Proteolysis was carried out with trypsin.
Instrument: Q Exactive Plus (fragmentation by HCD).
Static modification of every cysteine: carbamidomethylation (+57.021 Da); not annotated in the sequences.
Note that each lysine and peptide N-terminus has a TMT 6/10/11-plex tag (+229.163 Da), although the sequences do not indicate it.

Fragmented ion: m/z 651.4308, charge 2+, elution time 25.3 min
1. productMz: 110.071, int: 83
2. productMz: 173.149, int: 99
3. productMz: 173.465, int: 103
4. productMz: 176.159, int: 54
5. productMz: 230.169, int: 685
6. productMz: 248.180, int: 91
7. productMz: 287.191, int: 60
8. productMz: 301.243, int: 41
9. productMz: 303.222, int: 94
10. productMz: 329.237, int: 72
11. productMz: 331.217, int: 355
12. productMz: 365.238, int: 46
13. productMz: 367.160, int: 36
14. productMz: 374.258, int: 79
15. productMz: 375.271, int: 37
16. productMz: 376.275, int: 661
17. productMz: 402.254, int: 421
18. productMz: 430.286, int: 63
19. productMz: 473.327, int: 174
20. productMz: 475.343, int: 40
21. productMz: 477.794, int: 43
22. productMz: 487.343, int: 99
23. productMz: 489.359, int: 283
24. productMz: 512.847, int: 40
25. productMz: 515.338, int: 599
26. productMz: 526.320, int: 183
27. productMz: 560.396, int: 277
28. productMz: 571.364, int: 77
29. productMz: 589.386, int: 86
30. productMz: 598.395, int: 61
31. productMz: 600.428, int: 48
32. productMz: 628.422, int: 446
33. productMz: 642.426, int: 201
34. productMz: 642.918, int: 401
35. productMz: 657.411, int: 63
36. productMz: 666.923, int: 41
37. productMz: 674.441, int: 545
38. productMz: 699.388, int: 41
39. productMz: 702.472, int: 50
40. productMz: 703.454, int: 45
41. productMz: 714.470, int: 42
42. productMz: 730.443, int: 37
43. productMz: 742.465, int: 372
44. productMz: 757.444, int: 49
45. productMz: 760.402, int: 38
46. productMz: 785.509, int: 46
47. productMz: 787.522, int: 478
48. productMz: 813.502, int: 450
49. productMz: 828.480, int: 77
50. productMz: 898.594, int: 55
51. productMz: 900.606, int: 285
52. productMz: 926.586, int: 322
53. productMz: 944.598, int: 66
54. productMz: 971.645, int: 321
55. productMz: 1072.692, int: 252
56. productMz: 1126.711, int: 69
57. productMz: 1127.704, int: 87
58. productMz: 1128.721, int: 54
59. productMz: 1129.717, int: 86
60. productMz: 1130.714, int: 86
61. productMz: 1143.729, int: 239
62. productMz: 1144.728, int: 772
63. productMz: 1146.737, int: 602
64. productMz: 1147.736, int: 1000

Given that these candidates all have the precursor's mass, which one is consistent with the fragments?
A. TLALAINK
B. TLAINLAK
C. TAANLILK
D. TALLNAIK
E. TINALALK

(D)
How many b and y ions match? 8 for A, 10 for B, 8 for C, 14 for D and 8 for E.

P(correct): 0.99
What each peak is: y1+ at 376.275; y2+ at 489.359; y3+ at 560.396; y4+ at 674.441; y5+ at 787.522; y6+ at 900.606; y7+ at 971.645; b1+ at 331.217; b2+ at 402.254; b3+ at 515.338; b4+ at 628.422; b5+ at 742.465; b6+ at 813.502; b7+ at 926.586; y4-NH3+ at 657.411; a1+ at 303.222; a2+ at 374.258; a3+ at 487.343; a4+ at 600.428; a5+ at 714.470; a6+ at 785.509; a7+ at 898.594; p-H2O++ at 642.426; p-NH3++ at 642.918; whole tag at 230.169